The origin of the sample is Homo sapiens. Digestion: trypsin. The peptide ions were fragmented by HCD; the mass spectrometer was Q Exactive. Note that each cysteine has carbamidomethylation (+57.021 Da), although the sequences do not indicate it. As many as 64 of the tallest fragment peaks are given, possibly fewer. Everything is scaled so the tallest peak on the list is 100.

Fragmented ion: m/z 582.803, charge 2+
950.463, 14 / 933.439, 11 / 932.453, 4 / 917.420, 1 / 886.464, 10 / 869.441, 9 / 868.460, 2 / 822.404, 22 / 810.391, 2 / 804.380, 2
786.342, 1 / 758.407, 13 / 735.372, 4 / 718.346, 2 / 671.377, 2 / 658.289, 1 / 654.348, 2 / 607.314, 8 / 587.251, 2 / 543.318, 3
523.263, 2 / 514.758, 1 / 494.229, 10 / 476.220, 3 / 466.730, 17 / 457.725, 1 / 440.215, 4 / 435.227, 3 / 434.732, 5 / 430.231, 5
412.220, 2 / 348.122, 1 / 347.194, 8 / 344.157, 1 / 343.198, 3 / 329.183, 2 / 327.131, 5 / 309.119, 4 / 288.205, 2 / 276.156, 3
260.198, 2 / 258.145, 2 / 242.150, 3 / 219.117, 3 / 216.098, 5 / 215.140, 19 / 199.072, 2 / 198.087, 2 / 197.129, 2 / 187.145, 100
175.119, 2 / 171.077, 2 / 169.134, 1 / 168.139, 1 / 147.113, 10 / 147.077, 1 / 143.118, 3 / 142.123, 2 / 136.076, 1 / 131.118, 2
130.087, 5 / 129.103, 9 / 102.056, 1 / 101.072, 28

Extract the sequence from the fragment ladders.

Converting the precursor at m/z 582.803 (2+) to neutral mass gives 1163.591 Da.

Reading from the C-terminal end, the y series starts at water plus a proton (19.018):
y1 147.113: +128.095 = K
y2 276.156: +129.043 = E
y3 347.194: +71.038 = A
y4 494.229: +147.035 = M(+15.99)
y5 607.314: +113.085 = L/I
y6 735.372: +128.058 = Q
y7 822.404: +87.032 = S
y8 950.463: +128.059 = Q
The gap from the last y ion to the whole peptide (MH+) is 214.14, which corresponds to a mass that would fit L/I + T

b ladder, starting at 1.007 for a proton, read from the N-terminus:
b2 215.140: +214.133 = a mass that would fit L/I + T
b3 343.198: +128.058 = Q
b4 430.231: +87.033 = S
b6 671.377: +241.146 = a mass that would fit L/I + Q

Sequence with mass gaps: [214.133]QSQLM[Oxidation]AEK. L = Leu or Ile.

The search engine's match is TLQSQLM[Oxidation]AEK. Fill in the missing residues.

TL weighs 214.132, for the gap of 214.133.
The peptide's calculated mass is 1163.586 Da.

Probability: 99%
What each peak is: a2 (187.145), imm Q (101.072), y7 (822.404), b2 (215.140), y8-H2O^2 (466.730), y8 (950.463), y7-CH4SO (758.407), y8-NH3 (933.439), y1 (147.113), y4 (494.229), y8-CH4SO (886.464), y1-H2O (129.103), y3 (347.194), y5 (607.314), b4 (430.231), y1-NH3 (130.087), internal QS (216.098), y6 (735.372), y8-H2O (932.453), y5-CH4SO (543.318), internal LQ (242.150), b3 (343.198), y2 (276.156), y4-H2O (476.220), y3-H2O (329.183), y2-H2O (258.145), b6 (671.377), y6-NH3 (718.346), internal QS-H2O (198.087), b4-H2O (412.220), b2-H2O (197.129), b6-NH3 (654.348), internal M[Oxidation]AE (348.122), internal QSQ (344.157), imm E (102.056)